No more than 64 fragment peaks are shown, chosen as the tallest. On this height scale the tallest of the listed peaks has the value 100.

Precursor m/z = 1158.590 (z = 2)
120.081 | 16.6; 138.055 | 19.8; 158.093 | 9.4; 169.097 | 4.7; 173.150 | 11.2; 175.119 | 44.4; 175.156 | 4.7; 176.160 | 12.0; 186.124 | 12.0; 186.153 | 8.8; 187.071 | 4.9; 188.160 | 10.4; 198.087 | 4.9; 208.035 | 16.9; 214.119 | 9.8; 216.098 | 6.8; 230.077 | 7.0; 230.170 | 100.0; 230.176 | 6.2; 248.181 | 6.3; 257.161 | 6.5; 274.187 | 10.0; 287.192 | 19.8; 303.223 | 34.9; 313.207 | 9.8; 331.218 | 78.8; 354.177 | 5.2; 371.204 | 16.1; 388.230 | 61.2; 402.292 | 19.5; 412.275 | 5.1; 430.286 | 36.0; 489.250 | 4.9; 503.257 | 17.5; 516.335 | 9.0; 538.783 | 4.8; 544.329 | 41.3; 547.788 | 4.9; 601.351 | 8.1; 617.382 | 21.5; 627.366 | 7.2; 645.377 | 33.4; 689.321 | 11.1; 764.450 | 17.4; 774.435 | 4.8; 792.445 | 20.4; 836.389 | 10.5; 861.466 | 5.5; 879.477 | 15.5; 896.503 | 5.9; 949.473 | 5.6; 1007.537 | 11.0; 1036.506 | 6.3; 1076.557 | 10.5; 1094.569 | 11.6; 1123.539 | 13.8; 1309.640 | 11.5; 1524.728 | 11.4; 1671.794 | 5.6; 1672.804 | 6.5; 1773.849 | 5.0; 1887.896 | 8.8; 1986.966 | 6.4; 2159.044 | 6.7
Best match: [+229.1629]-TVNTFSQSVSSLFGEDNVR (confident, 99%)
PTMs: a TMT 6/10/11-plex tag on the N-terminus
Calculated mass: 2315.1596 Da
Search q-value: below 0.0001
From protein: BRI3-binding protein (BRI3BP, Q8WY22)
Location: 49-67
Organism: Homo sapiens
Measured neutral mass: 2315.165 Da
Order not fixed by the main ion series: G14-E15
Labelled peaks: 120.081 is F immonium, 158.093 is y1-NH3, 175.119 is y1, 186.124 is int(VN-CO), 187.071 is int(GE), 198.087 is int(NT-H2O), 214.119 is int(VN), 216.098 is int(NT), 230.077 is int(DN), 230.170 is cleaved tag, 257.161 is y2-NH3, 274.187 is y2, 303.223 is a1, 331.218 is b1, 371.204 is y3-NH3, 388.230 is y3, 402.292 is a2, 412.275 is b2-H2O, 430.286 is b2, 503.257 is y4, 516.335 is a3, 544.329 is b3, 617.382 is a4, 627.366 is b4-H2O, 645.377 is b4, 689.321 is y6, 764.450 is a5, 774.435 is b5-H2O, 792.445 is b5, 836.389 is y7, 861.466 is b6-H2O, 879.477 is b6, 949.473 is y8, 1007.537 is b7, 1036.506 is y9, 1076.557 is b8-H2O, 1094.569 is b8, 1123.539 is y10, 1309.640 is y12, 1524.728 is y14, 1671.794 is y15, 1672.804 is y15 isotope

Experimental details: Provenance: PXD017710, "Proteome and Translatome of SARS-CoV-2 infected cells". Sample organism: Homo sapiens. The sample: run type: fraction series; material: cells; fraction: 6. Proteolysis was carried out with trypsin. Recorded with HCD fragmentation (instrument: Q Exactive HF).